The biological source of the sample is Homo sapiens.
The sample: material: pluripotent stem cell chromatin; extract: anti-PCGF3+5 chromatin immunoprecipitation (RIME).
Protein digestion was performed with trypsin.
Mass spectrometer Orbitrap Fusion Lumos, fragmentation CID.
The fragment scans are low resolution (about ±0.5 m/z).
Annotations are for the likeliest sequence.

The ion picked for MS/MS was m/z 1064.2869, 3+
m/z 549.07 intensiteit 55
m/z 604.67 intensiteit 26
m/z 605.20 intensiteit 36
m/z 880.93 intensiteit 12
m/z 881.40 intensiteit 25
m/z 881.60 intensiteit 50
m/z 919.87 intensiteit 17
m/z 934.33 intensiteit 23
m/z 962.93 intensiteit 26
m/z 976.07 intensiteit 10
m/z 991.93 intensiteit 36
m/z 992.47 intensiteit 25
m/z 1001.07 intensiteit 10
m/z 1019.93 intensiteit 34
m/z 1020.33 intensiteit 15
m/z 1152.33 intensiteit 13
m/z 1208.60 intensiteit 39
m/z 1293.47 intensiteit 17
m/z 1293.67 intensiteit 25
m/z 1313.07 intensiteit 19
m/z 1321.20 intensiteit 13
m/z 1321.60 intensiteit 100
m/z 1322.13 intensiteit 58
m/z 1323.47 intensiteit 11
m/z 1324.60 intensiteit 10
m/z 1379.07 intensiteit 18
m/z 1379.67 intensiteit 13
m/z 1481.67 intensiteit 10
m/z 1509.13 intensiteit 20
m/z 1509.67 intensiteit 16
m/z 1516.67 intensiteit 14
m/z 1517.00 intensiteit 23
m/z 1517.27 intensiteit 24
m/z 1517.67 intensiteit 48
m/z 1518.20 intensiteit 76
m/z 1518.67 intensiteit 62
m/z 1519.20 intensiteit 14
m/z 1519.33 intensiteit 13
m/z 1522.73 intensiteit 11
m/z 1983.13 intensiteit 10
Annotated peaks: 605.20 y3 +PGK(+304.21), 1208.60 y6 +GNK(+304.21), 604.67 y6(2+), 1323.47 y7 +D, 1019.93 y11(2+), 1321.60 y14(2+) +GNK(+304.21), 881.60 y14(3+), 1379.07 y15(2+) +D, 919.87 y15(3+), 549.07 b2 +(+304.21)-ED, 1152.33 b5 +GNK(+304.21), 1983.13 b10, 991.93 b10(2+), 962.93 y10-17(2+) or y10-18(2+), 1293.47 y13(2+) or b13(2+), 1313.07 y14-18(2+) or y14-17(2+), 1324.60 y7 M+1
Ranking:
1. (+304.21)-EDGNK(+304.21)PGK(+304.21)EDGNK(+304.21)PGK(+304.21) - 0.99
Calculated monoisotopic mass: 3189.8425 Da
Intensity explained: 48%
Bonds covered: 6 of 15
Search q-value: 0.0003
Organism: Staphylococcus aureus
Order not fixed by the main ion series: G3-K5, P6-E9, G11-K13, P14-K16